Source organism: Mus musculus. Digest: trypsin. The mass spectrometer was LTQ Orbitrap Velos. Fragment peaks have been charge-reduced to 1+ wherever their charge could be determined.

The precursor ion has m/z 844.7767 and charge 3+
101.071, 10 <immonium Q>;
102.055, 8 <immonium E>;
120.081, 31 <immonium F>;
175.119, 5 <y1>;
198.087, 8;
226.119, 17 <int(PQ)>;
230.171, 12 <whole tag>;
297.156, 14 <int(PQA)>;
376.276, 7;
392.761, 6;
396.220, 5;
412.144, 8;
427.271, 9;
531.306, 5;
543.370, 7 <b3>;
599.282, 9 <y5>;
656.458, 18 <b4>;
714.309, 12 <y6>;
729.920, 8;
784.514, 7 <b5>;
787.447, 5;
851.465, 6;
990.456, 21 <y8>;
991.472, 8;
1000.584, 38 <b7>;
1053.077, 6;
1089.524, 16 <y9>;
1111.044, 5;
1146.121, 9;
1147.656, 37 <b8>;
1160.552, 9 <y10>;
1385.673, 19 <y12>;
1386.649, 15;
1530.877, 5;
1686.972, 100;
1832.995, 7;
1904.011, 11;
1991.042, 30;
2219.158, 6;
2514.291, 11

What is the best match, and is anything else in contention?
[TMT6plex]-ISLLQSEFPQAVYIDSYSSR, near certain, 99%

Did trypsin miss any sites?
There are none.

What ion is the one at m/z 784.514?
The signal at m/z 784.514 corresponds to b5, namely the first 5 residues (ISLLQ), charge 1+.

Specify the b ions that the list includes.
b3, b4, b5, b7 and b8.

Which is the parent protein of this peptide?
NADH dehydrogenase [ubiquinone] 1 alpha subcomplex assembly factor 3 (Ndufaf3, Q9JKL4), residues 48 to 67.